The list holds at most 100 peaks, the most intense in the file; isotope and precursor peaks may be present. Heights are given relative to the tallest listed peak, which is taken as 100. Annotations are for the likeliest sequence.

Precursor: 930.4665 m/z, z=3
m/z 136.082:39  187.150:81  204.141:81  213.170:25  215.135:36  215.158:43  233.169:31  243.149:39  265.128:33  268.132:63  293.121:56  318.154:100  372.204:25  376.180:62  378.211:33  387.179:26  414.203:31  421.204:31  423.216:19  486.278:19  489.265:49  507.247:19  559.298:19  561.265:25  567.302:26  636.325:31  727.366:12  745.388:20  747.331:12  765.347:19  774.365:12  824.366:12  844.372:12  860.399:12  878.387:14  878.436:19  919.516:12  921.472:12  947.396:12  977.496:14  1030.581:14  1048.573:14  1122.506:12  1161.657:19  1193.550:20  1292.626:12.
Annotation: y4 (376.180), y5 +I (489.265), y6 +F (636.325), y10 (1048.573), y11 +L (1161.657), b4 (507.247)
Rank 1: TIYELPGYMPSTQFLAVLEFIGDGK (0.90)
Modified residues: none
Calculated mass: 2788.4034 Da
Precursor error: -9.2 ppm
Bonds covered: 6 of 24
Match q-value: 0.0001
Order not shown by the fragments: T1-E4, L5-F14, A16-E19, G22-K25

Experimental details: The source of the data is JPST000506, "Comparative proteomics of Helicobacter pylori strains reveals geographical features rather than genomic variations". The sample: organism: Helicobacter pylori. Enzymatic digestion was performed using trypsin.